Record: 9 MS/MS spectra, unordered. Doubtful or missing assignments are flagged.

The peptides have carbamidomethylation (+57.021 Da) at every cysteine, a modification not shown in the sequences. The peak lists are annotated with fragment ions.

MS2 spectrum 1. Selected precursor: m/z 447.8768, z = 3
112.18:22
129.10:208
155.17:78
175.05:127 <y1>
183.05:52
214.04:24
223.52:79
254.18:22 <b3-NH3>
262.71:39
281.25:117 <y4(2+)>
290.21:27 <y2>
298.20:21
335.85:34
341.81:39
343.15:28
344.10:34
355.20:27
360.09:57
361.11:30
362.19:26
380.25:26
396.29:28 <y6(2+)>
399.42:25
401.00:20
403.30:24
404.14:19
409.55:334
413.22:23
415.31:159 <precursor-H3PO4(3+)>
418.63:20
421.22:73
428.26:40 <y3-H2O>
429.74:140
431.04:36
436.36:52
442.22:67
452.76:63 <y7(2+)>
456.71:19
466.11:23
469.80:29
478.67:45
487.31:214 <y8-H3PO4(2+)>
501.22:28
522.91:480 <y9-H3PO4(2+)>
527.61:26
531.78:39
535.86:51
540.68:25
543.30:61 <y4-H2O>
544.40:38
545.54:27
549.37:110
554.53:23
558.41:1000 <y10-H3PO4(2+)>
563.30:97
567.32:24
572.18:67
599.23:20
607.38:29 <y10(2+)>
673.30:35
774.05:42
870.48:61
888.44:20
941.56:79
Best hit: KAAS[Phospho]LTEDRDR (confident, 98%)
Formula: C50H89N18O23P
Mass error: +0.0 ppm
Cleavages seen: 6 of 10

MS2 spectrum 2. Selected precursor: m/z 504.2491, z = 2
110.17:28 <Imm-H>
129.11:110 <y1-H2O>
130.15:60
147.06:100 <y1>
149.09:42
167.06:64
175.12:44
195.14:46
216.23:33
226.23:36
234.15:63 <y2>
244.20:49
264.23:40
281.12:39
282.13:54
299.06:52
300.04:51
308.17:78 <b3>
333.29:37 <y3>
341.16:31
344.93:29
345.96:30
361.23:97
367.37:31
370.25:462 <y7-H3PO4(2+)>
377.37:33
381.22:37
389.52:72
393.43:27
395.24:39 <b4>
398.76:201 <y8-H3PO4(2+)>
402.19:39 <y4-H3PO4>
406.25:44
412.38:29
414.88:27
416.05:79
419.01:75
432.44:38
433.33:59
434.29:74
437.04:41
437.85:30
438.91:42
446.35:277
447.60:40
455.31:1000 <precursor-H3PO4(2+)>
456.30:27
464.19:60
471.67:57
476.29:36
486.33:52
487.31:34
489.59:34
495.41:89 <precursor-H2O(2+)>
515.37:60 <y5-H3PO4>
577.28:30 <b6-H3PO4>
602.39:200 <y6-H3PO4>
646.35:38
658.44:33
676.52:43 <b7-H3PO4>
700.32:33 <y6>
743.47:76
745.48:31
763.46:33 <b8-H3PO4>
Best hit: LGHSLS[Phospho]VSK (fairly confident, 95%)
Formula: C40H71N12O16P
Mass error: -1.2 ppm
Cleavages seen: 5 of 8

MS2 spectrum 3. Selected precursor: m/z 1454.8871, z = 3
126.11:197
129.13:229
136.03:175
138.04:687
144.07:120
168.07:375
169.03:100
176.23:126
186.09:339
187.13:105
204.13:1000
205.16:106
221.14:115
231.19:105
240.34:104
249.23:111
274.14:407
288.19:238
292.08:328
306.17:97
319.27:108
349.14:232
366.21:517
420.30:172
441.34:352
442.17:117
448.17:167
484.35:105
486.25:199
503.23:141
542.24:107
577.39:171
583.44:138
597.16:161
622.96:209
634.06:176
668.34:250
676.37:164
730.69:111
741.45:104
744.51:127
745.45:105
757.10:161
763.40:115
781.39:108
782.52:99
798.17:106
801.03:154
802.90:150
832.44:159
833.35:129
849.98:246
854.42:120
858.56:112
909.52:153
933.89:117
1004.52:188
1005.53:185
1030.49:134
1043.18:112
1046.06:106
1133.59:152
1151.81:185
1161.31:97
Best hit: unknown

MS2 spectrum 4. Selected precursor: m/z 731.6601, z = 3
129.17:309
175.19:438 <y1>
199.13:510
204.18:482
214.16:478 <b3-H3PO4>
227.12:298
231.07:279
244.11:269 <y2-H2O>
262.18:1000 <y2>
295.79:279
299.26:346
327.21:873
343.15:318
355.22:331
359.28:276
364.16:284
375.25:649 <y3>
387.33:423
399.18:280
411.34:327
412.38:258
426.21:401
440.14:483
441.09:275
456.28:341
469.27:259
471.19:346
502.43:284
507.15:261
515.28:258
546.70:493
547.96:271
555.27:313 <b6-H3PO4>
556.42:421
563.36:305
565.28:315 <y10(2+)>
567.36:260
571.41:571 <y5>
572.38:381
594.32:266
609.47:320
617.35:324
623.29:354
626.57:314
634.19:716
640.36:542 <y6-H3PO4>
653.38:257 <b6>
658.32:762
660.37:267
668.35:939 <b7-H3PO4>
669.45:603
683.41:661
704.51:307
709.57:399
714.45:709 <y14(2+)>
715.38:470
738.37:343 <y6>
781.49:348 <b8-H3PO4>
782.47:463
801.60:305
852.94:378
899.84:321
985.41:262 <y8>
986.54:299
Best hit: S[Phospho]GSIVELIAGGGSSCS[Phospho]PVLSR (tentative, 40%); alternatively SGS[Phospho]IVELIAGGGSSCS[Phospho]PVLSR (doubtful, 35%); alternatively SGSIVELIAGGGS[Phospho]SCS[Phospho]PVLSR (doubtful, 10%)
The site of the modification is ambiguous.

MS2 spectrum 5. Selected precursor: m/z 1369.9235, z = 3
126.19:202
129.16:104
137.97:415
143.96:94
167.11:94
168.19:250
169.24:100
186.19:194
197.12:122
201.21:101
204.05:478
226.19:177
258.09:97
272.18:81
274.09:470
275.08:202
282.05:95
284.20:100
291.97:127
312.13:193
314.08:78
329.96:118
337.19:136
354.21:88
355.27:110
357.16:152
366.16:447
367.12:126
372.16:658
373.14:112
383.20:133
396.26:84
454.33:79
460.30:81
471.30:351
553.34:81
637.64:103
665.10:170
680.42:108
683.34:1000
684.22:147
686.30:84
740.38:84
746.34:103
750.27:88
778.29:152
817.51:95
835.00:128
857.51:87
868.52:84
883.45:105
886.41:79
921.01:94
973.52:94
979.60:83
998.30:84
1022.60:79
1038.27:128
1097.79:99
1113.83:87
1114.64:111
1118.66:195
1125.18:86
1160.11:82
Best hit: no peptide assigned

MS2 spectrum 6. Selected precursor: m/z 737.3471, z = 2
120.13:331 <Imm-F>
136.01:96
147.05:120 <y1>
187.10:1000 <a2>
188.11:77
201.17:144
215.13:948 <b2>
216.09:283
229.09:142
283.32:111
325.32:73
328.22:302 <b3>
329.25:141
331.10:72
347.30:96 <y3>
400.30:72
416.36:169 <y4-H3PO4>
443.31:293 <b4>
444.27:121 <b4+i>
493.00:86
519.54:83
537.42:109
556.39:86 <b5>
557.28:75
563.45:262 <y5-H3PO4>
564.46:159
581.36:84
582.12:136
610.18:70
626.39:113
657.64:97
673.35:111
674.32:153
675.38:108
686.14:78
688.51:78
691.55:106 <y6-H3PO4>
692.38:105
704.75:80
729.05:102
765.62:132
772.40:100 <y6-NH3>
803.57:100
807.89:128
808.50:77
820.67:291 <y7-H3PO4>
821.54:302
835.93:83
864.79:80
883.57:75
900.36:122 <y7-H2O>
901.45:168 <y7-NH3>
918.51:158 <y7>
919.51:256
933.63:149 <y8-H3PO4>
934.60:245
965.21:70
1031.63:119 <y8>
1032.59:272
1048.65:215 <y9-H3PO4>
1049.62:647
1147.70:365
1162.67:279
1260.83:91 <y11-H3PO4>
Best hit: DVLDIEQFS[Phospho]TVK (fairly confident, 85%); alternatively DVLDIEQFST[Phospho]VK (doubtful, 10%)
The site of the modification is ambiguous.
Formula: C62H101N14O25P
Mass error: -0.2 ppm
Cleavages seen: 6 of 11

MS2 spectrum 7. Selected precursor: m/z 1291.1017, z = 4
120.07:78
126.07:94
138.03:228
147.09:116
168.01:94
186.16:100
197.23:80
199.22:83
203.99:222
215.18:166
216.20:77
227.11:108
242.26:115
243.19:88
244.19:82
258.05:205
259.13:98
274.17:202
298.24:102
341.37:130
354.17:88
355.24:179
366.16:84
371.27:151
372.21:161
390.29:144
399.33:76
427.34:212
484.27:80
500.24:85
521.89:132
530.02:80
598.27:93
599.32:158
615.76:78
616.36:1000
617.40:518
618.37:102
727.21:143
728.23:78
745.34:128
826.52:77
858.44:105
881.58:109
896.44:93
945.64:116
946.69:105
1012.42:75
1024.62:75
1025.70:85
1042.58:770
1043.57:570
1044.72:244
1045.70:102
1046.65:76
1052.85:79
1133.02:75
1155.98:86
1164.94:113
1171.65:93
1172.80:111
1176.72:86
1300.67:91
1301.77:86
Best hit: no reliable match

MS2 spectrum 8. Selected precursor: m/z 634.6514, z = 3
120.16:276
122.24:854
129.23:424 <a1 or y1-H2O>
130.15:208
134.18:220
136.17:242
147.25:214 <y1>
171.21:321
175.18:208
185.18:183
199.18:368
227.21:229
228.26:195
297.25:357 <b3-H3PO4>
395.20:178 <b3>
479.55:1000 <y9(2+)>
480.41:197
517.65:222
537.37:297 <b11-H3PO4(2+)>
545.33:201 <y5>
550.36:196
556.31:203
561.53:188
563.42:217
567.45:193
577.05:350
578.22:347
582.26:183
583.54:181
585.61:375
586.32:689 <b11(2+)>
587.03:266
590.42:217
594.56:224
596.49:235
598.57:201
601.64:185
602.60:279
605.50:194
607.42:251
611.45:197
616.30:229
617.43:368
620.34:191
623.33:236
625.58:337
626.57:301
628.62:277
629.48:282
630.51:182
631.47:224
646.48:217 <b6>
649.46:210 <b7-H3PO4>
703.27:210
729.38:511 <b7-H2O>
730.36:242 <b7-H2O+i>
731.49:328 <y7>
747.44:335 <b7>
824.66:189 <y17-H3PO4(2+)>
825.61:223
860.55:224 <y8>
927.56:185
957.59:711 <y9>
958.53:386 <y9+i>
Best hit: RAS[Phospho]PPGTPTPEADATLLK (confident, 98%)
Formula: C79H133N22O30P
Mass error: +1.5 ppm
Cleavages seen: 8 of 17

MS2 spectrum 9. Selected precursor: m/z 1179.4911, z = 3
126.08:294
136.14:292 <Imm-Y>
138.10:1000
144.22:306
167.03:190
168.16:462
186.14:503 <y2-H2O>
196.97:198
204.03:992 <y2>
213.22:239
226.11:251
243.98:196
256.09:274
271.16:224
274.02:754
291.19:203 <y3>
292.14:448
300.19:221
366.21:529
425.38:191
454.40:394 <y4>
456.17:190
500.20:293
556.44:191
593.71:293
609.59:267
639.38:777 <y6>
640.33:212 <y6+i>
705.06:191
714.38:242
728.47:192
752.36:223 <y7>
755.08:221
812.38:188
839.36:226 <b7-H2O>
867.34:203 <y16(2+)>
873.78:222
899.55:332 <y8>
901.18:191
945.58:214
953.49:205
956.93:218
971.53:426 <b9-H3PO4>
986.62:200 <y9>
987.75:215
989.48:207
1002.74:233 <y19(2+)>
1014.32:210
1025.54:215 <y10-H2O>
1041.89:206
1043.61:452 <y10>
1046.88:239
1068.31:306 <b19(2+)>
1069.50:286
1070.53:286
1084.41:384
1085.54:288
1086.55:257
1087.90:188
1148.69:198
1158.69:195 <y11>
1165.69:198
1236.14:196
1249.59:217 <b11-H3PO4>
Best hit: KEDSDDS[Phospho]LVDYGEGVNGQFNEDGSFIGQYSGK (tentative, 55%); alternatively KEDS[Phospho]DDSLVDYGEGVNGQFNEDGSFIGQYSGK (tentative, 40%)
The site of the modification is ambiguous.

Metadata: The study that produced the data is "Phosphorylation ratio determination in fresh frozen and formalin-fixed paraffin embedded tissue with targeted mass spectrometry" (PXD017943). Species: Homo sapiens. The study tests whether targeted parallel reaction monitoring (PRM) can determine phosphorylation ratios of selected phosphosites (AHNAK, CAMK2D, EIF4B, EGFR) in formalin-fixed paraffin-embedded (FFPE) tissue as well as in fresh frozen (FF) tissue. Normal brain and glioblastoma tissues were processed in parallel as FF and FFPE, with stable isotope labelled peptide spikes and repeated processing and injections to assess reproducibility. Instrument for these spectra: Orbitrap Fusion Lumos. Fragment tolerance: 0.5 m/z.